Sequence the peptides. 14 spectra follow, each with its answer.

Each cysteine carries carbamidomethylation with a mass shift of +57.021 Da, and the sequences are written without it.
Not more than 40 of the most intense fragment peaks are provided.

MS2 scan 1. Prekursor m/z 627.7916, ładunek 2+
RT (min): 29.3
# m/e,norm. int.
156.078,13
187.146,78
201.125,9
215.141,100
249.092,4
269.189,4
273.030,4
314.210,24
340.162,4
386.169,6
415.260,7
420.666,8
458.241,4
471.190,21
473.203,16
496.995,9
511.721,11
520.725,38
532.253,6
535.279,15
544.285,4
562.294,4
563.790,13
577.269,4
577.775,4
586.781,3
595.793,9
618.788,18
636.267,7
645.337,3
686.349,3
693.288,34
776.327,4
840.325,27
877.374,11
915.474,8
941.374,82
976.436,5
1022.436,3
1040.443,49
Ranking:
1. TLVTM[Oxidation]GYSTEH	99%
Theoretical neutral mass: 1253.5598 Da; Mass error: +7.0 ppm; Intensity explained: 88%; From protein: AP-1 complex subunit gamma-like 2 (AP1G2, O75843); Species: Homo sapiens
Fragment matches:
y1	156.078
a2	187.146
int(VT)	201.125
b2	215.141
int(TM[Oxidation])	249.092
b3	314.210
y3	386.169
b4	415.260
y7²⁺	420.666
y8²⁺	471.190
y4	473.203
y9-H2O²⁺	511.721
y9²⁺	520.725
b5-H2O	544.285
b5	562.294
y10²⁺	577.269
y10²⁺ isotope	577.775
precursor-CH4SO²⁺	595.793
precursor-H2O²⁺	618.788
y5	636.267
y6	693.288
y7-CH4SO	776.327
y7	840.325
y8-CH4SO	877.374
y8	941.374
y9-H2O	1022.436
y9	1040.443

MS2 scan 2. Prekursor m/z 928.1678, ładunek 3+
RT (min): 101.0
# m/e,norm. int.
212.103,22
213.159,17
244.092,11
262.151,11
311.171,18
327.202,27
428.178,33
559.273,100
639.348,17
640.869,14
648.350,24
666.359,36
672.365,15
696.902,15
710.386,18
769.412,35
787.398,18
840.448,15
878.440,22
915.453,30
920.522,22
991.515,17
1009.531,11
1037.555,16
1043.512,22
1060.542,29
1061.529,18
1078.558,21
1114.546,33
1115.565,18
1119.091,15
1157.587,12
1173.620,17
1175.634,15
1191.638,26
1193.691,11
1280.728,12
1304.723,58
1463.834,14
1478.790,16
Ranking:
1. SHIQSLPDLSLLPNVTGGLAPLPSAGDL	90%
Theoretical neutral mass: 2781.4913 Da; Mass error: -3.5 ppm; Intensity explained: 59%; From protein: Regulation of nuclear pre-mRNA domain-containing protein 1B (RPRD1B, Q9NQG5); Species: Homo sapiens
Fragment matches:
int(PN)	212.103
int(AGD)	244.092
int(PNV)	311.171
int(PSAGD)	428.178
y6	559.273
b6-H2O	648.350
b6	666.359
y7	672.365
y8	769.412
y9	840.448
b8	878.440
b9	991.515
b10-H2O	1060.542
b10-NH3	1061.529
b10	1078.558
b11-H2O	1173.620
b11	1191.638
b12	1304.723
y16	1478.790

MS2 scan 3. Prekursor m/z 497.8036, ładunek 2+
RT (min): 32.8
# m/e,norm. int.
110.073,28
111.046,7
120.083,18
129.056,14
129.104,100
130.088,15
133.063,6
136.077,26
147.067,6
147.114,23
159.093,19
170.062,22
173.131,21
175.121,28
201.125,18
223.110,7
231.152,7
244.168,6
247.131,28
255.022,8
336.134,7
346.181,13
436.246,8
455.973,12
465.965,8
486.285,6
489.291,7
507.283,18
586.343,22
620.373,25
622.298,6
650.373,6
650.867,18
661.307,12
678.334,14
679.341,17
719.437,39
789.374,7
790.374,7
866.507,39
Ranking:
1. KFVIATSTK	99%
Theoretical neutral mass: 993.5859 Da; Mass error: +6.8 ppm; Intensity explained: 42%; From protein: Large ribosomal subunit protein eL6 (RPL6, Q02878); Species: Homo sapiens
Fragment matches:
imm F	120.083
y1-H2O	129.104
y1-NH3	130.088
y1	147.114
y4	436.246
precursor-NH3²⁺	489.291
y5	507.283
y6	620.373
y7	719.437
y8	866.507

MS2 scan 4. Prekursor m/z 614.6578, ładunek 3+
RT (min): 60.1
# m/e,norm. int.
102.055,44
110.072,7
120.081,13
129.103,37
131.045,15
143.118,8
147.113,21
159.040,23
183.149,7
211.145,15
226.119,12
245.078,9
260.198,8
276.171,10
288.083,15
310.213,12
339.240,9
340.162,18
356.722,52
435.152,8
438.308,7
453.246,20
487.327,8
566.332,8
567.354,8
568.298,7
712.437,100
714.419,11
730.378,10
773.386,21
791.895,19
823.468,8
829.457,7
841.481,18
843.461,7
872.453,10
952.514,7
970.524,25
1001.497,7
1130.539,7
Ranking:
1. [Carbamyl]-DEFKPLVEEPQNLIK	99%
Theoretical neutral mass: 1840.9571 Da; Mass error: -3.0 ppm; Intensity explained: 90%; From protein: Albumin (ALB, P02768); Species: Homo sapiens
Fragment matches:
imm E	102.055
imm F	120.081
y1-H2O	129.103
a1	131.045
y1	147.113
b1	159.040
int(PL-CO)	183.149
int(PL)	211.145
int(PQ)	226.119
y2	260.198
int(FK)	276.171
b2	288.083
int(PLV)	310.213
int(KPL)	339.240
int(PQN)	340.162
y6²⁺	356.722
b3	435.152
int(KPLV)	438.308
int(PQNL)	453.246
y4	487.327
int(PQNLI)	566.332
int(PLVEE)	568.298
y6	712.437
b6	773.386
b13²⁺	791.895
y7-H2O	823.468
y7	841.481
b7	872.453
y8-H2O	952.514
y8	970.524
b8	1001.497
b9	1130.539

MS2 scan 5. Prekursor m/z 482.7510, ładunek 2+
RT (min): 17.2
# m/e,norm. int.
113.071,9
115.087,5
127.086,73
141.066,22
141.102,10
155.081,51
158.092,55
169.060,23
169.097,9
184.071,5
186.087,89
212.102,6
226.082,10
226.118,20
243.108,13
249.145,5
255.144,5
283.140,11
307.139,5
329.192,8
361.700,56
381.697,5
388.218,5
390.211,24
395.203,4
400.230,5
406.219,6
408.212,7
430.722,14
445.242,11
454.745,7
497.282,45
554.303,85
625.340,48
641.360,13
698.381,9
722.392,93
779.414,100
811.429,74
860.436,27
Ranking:
1. [Carbamyl]-AAGPAGPAGPR	99%
Theoretical neutral mass: 963.4886 Da; Mass error: -1.2 ppm; Intensity explained: 76%; From protein: Collagen alpha-2(I) chain (COL1A2, P08123); Species: Homo sapiens
Fragment matches:
int(GP-CO)	127.086
int(PA-CO)	141.102
int(GP)	155.081
a2	158.092
int(PA)	169.097
b2	186.087
int(AGP)	226.118
b3	243.108
y5²⁺	249.145
y2-NH3	255.144
int(GPAG)	283.140
y3	329.192
y8²⁺	361.700
y9-NH3²⁺	381.697
y9²⁺	390.211
y4	400.230
y5	497.282
y6	554.303
y7	625.340
y8	722.392
y9	779.414

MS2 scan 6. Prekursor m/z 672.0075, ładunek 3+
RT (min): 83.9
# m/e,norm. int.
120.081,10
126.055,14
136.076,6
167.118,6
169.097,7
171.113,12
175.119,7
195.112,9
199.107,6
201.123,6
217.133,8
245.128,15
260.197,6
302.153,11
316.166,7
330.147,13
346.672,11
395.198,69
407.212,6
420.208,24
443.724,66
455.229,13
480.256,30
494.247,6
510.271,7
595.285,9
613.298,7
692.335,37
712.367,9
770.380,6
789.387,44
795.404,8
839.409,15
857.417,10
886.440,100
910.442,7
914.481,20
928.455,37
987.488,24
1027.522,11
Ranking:
1. FPAPPPYSAVTPPPDAFSR	98%
Theoretical neutral mass: 2012.9996 Da; Mass error: +0.5 ppm; Intensity explained: 85%; From protein: Synaptopodin-2 (SYNPO2, Q9UMS6); Species: Homo sapiens
Fragment matches:
imm F	120.081
imm Y	136.076
int(PP-CO)	167.118
int(PA)	169.097
int(AV)	171.113
y1	175.119
int(PP)	195.112
int(TP)	199.107
int(VT)	201.123
a2	217.133
b2	245.128
b3	316.166
y6²⁺	346.672
y7²⁺	395.198
y8²⁺	443.724
int(PPPY)	455.229
y4	480.256
y9²⁺	494.247
b5	510.271
y5	595.285
int(PPPYSA)	613.298
y6	692.335
b7	770.380
y7	789.387
b8-H2O	839.409
b8	857.417
y8	886.440
b9-H2O	910.442
b9	928.455
y9	987.488
b10	1027.522

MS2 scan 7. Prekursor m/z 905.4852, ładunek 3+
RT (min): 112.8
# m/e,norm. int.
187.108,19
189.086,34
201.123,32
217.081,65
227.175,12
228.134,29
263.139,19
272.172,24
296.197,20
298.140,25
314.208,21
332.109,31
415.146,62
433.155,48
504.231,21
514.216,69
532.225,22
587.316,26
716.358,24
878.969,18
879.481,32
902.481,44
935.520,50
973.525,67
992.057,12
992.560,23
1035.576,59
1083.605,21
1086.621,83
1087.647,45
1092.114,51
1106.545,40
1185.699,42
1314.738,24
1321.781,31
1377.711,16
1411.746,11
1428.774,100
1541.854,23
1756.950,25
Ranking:
1. SEDTVISILNTINEVIAENLEAAKK	99%
Theoretical neutral mass: 2713.4386 Da; Mass error: -1.8 ppm; Intensity explained: 79%; From protein: Catenin delta-1 (CTNND1, O60716); Species: Homo sapiens
Fragment matches:
a2	189.086
int(TV)	201.123
b2	217.081
int(IL)	227.175
int(LN)	228.134
int(TVI-H2O)	296.197
int(TVI)	314.208
b3	332.109
b4-H2O	415.146
b4	433.155
a5	504.231
b5-H2O	514.216
b5	532.225
y16²⁺	878.969
y8	902.481
y17²⁺	935.520
y9	973.525
y18²⁺	992.057
y18²⁺ isotope	992.560
y19²⁺	1035.576
y20-NH3²⁺	1083.605
y10	1086.621
y20²⁺	1092.114
y11	1185.699
y12	1314.738
y13-NH3	1411.746
y13	1428.774
y14	1541.854
y16	1756.950

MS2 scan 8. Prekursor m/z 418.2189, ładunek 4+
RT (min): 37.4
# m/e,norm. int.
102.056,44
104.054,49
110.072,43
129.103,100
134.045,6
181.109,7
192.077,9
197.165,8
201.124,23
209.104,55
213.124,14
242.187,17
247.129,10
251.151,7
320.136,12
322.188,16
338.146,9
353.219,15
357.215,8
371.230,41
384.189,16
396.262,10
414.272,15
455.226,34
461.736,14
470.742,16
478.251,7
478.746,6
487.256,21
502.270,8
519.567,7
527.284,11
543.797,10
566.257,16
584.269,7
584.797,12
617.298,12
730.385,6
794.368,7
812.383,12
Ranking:
1. KLEMDLKDLEAHID	99%
Theoretical neutral mass: 1668.8393 Da; Mass error: +4.3 ppm; Intensity explained: 75%; From protein: Myosin-9 (MYH9, P35579); Species: Homo sapiens
Fragment matches:
imm E	102.056
imm M	104.054
imm H	110.072
y1	134.045
int(AH-CO)	181.109
int(AH)	209.104
b2	242.187
y2	247.129
int(HI)	251.151
int(EAH-H2O)	320.136
int(AHI)	322.188
int(EAH)	338.146
b3-H2O	353.219
int(DLK)	357.215
b3	371.230
y3	384.189
y4	455.226
y8-H2O²⁺	461.736
y8²⁺	470.742
b8-H2O²⁺	478.251
b8-NH3²⁺	478.746
b8²⁺	487.256
b4	502.270
y9²⁺	527.284
b9²⁺	543.797
y5-H2O	566.257
y5	584.269
y10²⁺	584.797
b5	617.298
b6	730.385
y7-H2O	794.368
y7	812.383

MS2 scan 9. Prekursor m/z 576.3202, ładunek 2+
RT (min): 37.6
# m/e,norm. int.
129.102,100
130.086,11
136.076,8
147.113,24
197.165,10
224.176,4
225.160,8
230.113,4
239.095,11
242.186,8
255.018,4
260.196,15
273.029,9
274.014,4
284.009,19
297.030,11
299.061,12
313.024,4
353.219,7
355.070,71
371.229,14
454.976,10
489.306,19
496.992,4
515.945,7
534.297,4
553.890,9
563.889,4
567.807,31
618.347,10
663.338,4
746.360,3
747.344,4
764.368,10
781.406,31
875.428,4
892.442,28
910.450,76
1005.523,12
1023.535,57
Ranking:
1. KLEYETQIK	99%
Theoretical neutral mass: 1150.6234 Da; Mass error: +2.1 ppm; Intensity explained: 71%; From protein: Centrosomal protein kizuna (KIZ, Q2M2Z5); Species: Homo sapiens
Fragment matches:
y1-H2O	129.102
y1-NH3	130.086
imm Y	136.076
y1	147.113
b2-H2O	224.176
b2-NH3	225.160
int(TQ)	230.113
b2	242.186
y2	260.196
b3-H2O	353.219
b3	371.229
y4	489.306
b4	534.297
precursor-NH3²⁺	567.807
y5	618.347
b5	663.338
b6-H2O	746.360
b6-NH3	747.344
y6	781.406
b7-NH3	875.428
b7	892.442
y7	910.450
b8	1005.523
y8	1023.535

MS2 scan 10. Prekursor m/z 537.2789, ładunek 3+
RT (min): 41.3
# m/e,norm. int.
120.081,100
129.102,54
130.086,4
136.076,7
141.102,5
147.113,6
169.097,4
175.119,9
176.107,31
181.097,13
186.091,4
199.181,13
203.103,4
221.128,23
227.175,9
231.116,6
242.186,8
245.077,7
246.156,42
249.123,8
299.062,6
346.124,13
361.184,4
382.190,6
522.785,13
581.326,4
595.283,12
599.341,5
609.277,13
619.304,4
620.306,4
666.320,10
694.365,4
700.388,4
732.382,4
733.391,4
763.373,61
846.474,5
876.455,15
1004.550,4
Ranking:
1. FTEDLKLPASFDAR	99%
Theoretical neutral mass: 1608.8148 Da; Mass error: +0.1 ppm; Intensity explained: 64%; From protein: Cathepsin B (CTSB, P07858); Species: Homo sapiens
Fragment matches:
imm F	120.081
int(PA-CO)	141.102
int(PA)	169.097
y1	175.119
y3²⁺	181.097
a2	221.128
b2-H2O	231.116
int(LK)	242.186
int(ED)	245.077
y2	246.156
b2	249.123
int(TED)	346.124
y3	361.184
y7²⁺	382.190
y5	595.283
y6	666.320
y7	763.373
y8	876.455
y9	1004.550

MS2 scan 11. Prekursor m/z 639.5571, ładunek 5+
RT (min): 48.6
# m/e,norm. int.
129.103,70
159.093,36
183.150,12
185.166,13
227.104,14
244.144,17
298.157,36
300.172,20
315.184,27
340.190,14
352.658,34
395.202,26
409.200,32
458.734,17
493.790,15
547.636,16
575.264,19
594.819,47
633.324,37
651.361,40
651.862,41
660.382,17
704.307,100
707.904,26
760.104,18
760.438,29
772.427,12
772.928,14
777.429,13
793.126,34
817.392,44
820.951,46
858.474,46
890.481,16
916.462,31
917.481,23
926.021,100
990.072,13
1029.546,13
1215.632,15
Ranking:
1. SRPSM[Oxidation]ELVLWKPLPELLSDKPKPSSNTK	99%
Theoretical neutral mass: 3192.7217 Da; Mass error: +8.6 ppm; Intensity explained: 91%; From protein: Coiled-coil domain-containing protein 117 (CCDC117, Q8IWD4); Species: Homo sapiens
Fragment matches:
y1-H2O	129.103
imm W	159.093
int(PE)	227.104
b2	244.144
int(LW)	300.172
int(WK)	315.184
int(LPE)	340.190
b6²⁺	352.658
b7²⁺	409.200
b8²⁺	458.734
y9²⁺	493.790
y15³⁺	547.636
b5	575.264
y11²⁺	594.819
y6	633.324
y12²⁺	651.361
y12²⁺ isotope	651.862
y18³⁺	660.382
b6	704.307
y13²⁺	707.904
y20³⁺	760.104
y20³⁺ isotope	760.438
y14²⁺	772.427
y14²⁺ isotope	772.928
b13²⁺	777.429
y21³⁺	793.126
b7	817.392
y15²⁺	820.951
y8	858.474
b15²⁺	890.481
b8	916.462
y17²⁺	926.021
y18²⁺	990.072
b9	1029.546
b10	1215.632

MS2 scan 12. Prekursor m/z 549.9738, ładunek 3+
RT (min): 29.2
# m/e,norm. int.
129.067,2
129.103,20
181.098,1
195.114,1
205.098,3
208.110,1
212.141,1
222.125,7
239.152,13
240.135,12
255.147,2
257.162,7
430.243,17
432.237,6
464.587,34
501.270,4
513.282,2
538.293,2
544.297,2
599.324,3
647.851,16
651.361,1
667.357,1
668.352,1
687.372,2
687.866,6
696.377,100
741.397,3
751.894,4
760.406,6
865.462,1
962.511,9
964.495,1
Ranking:
1. KQPPTAAGRPVDASPR	90%
Theoretical neutral mass: 1646.8853 Da; Mass error: +8.7 ppm; Intensity explained: 82%; From protein: Cytoplasmic dynein 1 light intermediate chain 1 (DYNC1LI1, Q9Y6G9); Species: Homo sapiens
Fragment matches:
int(AG)	129.067
int(PP)	195.114
b2-H2O	239.152
b2-NH3	240.135
y2-NH3	255.147
b2	257.162
y4	430.243
y13³⁺	432.237
y14³⁺	464.587
y10²⁺	513.282
precursor-NH3³⁺	544.297
y12²⁺	599.324
y13²⁺	647.851
y14-H2O²⁺	687.372
y14-NH3²⁺	687.866
y14²⁺	696.377
y7	741.397
y15-NH3²⁺	751.894
y15²⁺	760.406

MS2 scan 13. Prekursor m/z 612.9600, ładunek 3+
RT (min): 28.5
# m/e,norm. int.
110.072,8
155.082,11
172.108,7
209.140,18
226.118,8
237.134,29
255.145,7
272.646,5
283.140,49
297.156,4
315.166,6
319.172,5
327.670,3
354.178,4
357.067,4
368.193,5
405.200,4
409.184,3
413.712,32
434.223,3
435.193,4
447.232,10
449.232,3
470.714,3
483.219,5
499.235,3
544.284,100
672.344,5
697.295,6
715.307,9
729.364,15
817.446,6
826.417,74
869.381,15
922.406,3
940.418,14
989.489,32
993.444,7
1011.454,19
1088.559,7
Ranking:
1. MPAAQDTPGAAPGQPGAGSR	99%
Theoretical neutral mass: 1835.8584 Da; Mass error: -0.1 ppm; Intensity explained: 76%; From protein: Regulator of G-protein signaling 20 (RGS20, O76081); Species: Homo sapiens
Fragment matches:
int(PG)	155.082
int(QP)	226.118
y6²⁺	272.646
int(PGQ)	283.140
int(PGAA)	297.156
y3	319.172
y7-H2O²⁺	327.670
int(APGQ)	354.178
int(PAAQ)	368.193
y9-NH3²⁺	405.200
y9²⁺	413.712
y5	447.232
y10²⁺	449.232
int(PAAQD)	483.219
b5	499.235
y6	544.284
y7	672.344
b7-H2O	697.295
b7	715.307
y8	729.364
y9	826.417
b9	869.381
b10-H2O	922.406
b10	940.418
b11-H2O	993.444
b11	1011.454

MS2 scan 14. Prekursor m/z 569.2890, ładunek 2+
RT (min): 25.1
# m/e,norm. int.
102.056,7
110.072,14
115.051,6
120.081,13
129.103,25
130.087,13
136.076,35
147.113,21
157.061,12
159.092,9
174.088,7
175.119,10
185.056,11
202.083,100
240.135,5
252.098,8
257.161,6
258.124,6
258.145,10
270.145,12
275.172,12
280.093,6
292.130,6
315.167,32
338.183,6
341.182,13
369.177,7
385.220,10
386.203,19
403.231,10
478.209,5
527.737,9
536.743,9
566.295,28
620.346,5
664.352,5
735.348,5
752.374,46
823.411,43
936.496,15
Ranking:
1. SNLAWYQQK	99%
Theoretical neutral mass: 1136.5615 Da; Mass error: +1.7 ppm; Intensity explained: 78%
Fragment matches:
y1-H2O	129.103
y1-NH3	130.087
imm Y	136.076
y1	147.113
imm W	159.092
a2	174.088
b2-NH3	185.056
b2	202.083
y2-H2O	257.161
int(AW)	258.124
y2-NH3	258.145
y2	275.172
int(YQ)	292.130
b3	315.167
b4-NH3	369.177
y3-H2O	385.220
b4	386.203
y3	403.231
int(WYQ)	478.209
y4	566.295
b6	735.348
y5	752.374
y6	823.411
y7	936.496

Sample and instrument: Sample organism: Homo sapiens. The fragmentation method was HCD.